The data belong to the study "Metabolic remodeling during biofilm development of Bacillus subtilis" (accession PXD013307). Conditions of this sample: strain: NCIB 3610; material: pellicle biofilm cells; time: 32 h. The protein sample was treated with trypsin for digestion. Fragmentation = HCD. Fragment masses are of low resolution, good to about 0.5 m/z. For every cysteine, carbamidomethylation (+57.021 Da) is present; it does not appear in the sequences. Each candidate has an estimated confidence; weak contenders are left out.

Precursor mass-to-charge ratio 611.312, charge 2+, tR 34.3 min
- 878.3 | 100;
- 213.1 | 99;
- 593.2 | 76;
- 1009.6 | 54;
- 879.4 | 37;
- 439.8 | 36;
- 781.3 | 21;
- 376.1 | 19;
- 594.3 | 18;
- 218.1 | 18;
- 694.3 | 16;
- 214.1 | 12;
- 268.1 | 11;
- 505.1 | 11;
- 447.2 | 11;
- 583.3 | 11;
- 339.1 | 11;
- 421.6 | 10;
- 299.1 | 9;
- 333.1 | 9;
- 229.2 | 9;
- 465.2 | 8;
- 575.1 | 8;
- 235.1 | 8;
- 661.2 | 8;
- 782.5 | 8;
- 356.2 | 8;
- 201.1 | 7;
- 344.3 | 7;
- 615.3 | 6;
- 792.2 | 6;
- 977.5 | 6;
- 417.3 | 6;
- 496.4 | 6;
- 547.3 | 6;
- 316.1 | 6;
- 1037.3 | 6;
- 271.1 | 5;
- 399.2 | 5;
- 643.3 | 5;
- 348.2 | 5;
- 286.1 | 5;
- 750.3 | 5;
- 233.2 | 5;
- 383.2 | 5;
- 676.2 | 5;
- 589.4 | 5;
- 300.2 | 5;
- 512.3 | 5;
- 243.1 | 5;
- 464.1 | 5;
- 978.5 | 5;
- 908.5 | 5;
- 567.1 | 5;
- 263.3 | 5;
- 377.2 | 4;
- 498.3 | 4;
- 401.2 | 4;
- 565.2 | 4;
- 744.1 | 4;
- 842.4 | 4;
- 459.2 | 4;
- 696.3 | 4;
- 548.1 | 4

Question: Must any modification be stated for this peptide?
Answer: Negative.

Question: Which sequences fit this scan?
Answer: IVMPSTPYDAK, 99%

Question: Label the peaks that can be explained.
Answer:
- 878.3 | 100 y8+;
- 213.1 | 99 b2+;
- 593.2 | 76 y5+;
- 1009.6 | 54 y9+;
- 879.4 | 37 y8+ iso1;
- 439.8 | 36 y8++;
- 781.3 | 21 y7+;
- 376.1 | 19 ?;
- 594.3 | 18 y5+ iso1;
- 218.1 | 18 y2+;
- 694.3 | 16 y6+;
- 214.1 | 12 ?;
- 268.1 | 11 ?;
- 505.1 | 11 y9++;
- 447.2 | 11 ?;
- 583.3 | 11 ?;
- 339.1 | 11 ?;
- 421.6 | 10 ?;
- 299.1 | 9 ?;
- 333.1 | 9 y3+;
- 229.2 | 9 ?;
- 465.2 | 8 ?;
- 575.1 | 8 ?;
- 235.1 | 8 ?;
- 661.2 | 8 ?;
- 782.5 | 8 y7+ iso1;
- 356.2 | 8 ?;
- 201.1 | 7 y2-NH3+;
- 344.3 | 7 b3+;
- 615.3 | 6 ?;
- 792.2 | 6 ?;
- 977.5 | 6 ?;
- 417.3 | 6 ?;
- 496.4 | 6 ?;
- 547.3 | 6 ?;
- 316.1 | 6 ?;
- 1037.3 | 6 ?;
- 271.1 | 5 ?;
- 399.2 | 5 ?;
- 643.3 | 5 ?;
- 348.2 | 5 ?;
- 286.1 | 5 ?;
- 750.3 | 5 ?;
- 233.2 | 5 ?;
- 383.2 | 5 ?;
- 676.2 | 5 ?;
- 589.4 | 5 ?;
- 300.2 | 5 ?;
- 512.3 | 5 ?;
- 243.1 | 5 ?;
- 464.1 | 5 ?;
- 978.5 | 5 ?;
- 908.5 | 5 ?;
- 567.1 | 5 ?;
- 263.3 | 5 ?;
- 377.2 | 4 ?;
- 498.3 | 4 ?;
- 401.2 | 4 ?;
- 565.2 | 4 ?;
- 744.1 | 4 ?;
- 842.4 | 4 ?;
- 459.2 | 4 ?;
- 696.3 | 4 ?;
- 548.1 | 4 ?